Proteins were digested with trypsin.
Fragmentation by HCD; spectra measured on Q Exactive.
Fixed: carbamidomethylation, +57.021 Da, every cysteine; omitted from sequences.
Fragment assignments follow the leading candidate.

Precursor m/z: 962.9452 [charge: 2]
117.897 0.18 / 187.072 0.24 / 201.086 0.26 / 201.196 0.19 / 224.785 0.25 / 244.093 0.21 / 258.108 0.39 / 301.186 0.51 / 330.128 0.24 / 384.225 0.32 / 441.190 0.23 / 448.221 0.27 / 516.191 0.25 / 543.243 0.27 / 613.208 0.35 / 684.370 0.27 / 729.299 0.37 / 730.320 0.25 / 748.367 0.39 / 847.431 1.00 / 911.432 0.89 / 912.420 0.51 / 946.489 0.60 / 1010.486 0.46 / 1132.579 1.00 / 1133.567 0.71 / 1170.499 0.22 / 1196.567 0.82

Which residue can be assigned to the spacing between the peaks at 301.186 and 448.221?
That is a gap of 147.035, so it matches methionine (M) with oxidation (residue mass 147.035).

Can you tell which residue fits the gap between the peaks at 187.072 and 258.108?
Gap 71.036: alanine (A), residue mass 71.037.

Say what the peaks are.
301.186 is y3 +GPK | 448.221 is y4 +M[+15.9949] | 748.367 is y7 +SNV | 911.432 is y8 +Y | 1010.486 is y9 +V | 1196.567 is y10 +W | 187.072 is b2 +AD | 258.108 is b3 +A | 516.191 is b5 +EE | 729.299 is b7 +NV | 384.225 is y4-CH4SO | 847.431 is y8-CH4SO | 946.489 is y9-CH4SO | 1132.579 is y10-CH4SO | 613.208 is b6-NH3 | 201.086 is AE internal | 244.093 is EN internal | 330.128 is AEE internal

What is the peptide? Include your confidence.
ADAEENVWVYSNVM[+15.9949]GPK, probability 99%

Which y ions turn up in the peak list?
y3, y4, y7, y8, y9 and y10.

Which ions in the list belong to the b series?
b2, b3, b5 and b7.